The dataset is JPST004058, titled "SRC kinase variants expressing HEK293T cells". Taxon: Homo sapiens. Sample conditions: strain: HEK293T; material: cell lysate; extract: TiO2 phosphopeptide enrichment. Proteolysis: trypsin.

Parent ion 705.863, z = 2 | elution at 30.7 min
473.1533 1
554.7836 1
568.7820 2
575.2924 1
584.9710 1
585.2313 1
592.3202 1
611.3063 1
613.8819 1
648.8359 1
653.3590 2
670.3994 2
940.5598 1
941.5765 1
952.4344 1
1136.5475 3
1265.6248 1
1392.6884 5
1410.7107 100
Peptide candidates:
* DLY(ph)IRPNIAQK (prob. 90%)
Modifications: phosphorylation on Y3 | Molecular formula: C60H100N17O20P | Bonds covered: 4 of 10 | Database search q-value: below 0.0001 | Species: Homo sapiens | Residues the ladder does not order: D1-I4, P6-N7, I8-A9, Q10-K11
Interpreted peaks:
- 1136.5475: b9
- 568.7820: b9 2+
- 670.3994: y6
- 653.3590: y6-NH3
- 952.4344: b7
- 585.2313: b4